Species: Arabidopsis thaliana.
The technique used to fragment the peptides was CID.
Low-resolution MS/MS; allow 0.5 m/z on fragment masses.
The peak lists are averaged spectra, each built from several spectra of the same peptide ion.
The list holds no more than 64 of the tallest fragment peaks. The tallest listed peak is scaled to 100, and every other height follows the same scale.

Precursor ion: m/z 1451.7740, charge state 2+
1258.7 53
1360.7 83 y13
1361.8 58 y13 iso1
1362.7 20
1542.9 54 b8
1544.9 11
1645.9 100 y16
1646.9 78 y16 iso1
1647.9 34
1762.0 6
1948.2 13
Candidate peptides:
- (+304.21)-FK(+304.21)EEDGIDYAAVTVQLPGGER, 0.60